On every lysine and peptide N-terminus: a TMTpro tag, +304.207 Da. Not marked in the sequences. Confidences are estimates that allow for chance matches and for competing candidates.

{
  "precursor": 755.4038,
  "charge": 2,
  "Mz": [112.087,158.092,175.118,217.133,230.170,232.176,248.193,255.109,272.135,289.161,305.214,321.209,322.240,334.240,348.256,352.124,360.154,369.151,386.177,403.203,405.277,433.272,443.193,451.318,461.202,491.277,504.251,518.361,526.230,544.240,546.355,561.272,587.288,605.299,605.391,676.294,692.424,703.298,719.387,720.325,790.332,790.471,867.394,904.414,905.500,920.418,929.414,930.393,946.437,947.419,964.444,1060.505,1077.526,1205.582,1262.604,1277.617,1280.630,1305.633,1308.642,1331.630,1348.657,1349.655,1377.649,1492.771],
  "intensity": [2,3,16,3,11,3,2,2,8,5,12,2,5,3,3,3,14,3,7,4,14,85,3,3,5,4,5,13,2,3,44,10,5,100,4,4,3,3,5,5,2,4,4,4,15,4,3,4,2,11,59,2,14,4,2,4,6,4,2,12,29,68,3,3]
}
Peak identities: Imm-R-17 = 112.087; y(1)-17 = 158.092; y(1) = 175.118; y(2)-17 = 272.135; y(2) = 289.161; whole tag = 305.214; int. PFD = 360.154; y(3)-17 = 386.177; y(3) = 403.203; a(1) = 405.277; b(1) = 433.272; int. PFDT = 461.202; y(4) = 504.251; a(2) = 518.361; b(2) = 546.355; y(5)-18 = 587.288; y(5) = 605.299; int. PFDTTN = 676.294; y(6)-17 = 703.298; y(6) = 720.325; b(4) = 790.471; y(7) = 867.394; b(5) = 905.500; y(8)-18 = 946.437; y(8)-17 = 947.419; y(8) = 964.444; y(9)-17 = 1060.505; y(9) = 1077.526
Peptide matches:
* QIPFDTTNNR: firm
Calculated monoisotopic mass: 1508.7908 Da; Precursor mass error: +1.5 ppm; Intensity explained: 67%; Cleavages seen: 9 of 9; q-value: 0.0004; Protein: Integrin alpha-8 (Itga8, A2ARA8); Location: 107-116; Protein's organism: Mus musculus; Precursor neutral mass: 1508.793 Da; Order not fixed by the main ion series: none

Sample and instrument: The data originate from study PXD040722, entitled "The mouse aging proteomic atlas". Taxonomy: Mus musculus. The sample: strain: C57BL/6J; genotype: wild type; mixed in run: ages 6, 15, 24 and 30 months. Proteins were digested with trypsin. Instrument for these spectra: Orbitrap Fusion Lumos.